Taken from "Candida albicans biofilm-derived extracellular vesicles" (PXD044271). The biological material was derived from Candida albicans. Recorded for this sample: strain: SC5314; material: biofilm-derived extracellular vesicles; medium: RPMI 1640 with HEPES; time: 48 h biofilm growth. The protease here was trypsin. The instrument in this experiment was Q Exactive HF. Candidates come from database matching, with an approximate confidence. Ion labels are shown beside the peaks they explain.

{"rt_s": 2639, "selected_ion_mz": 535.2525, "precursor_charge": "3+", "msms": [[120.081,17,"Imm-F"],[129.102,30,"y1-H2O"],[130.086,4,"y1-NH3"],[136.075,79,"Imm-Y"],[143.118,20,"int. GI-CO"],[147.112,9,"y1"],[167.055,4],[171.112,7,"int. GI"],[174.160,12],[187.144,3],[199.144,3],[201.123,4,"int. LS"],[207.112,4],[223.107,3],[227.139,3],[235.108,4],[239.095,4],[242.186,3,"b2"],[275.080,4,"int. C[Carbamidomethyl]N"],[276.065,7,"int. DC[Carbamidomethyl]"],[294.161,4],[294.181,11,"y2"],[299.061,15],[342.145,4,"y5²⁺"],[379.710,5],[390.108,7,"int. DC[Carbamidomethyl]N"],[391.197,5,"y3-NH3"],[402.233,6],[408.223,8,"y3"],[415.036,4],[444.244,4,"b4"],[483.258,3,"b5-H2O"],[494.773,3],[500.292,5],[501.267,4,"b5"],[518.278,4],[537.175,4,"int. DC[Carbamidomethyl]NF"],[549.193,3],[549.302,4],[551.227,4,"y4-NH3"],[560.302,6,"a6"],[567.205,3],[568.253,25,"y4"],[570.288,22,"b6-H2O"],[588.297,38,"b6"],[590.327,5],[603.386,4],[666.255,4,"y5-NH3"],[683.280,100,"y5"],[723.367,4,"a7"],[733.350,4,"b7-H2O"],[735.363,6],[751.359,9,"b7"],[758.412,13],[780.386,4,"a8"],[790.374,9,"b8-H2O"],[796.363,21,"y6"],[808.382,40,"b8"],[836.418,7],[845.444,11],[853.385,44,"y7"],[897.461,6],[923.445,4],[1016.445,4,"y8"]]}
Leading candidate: KLSDGSYGIDC[Carbamidomethyl]NFK (confidence 99%)
Mass error: +0.5 ppm; Share of listed intensity explained: 79%; Bonds covered: 11 of 13; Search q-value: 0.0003; Source protein: Cell wall protein RBT1 (RBT1, Q59TP1); Protein positions: 96-109; Protein's organism: Candida albicans; Neutral mass: 1602.736 Da; Residues whose order the peaks leave open: K1-L2, S3-D4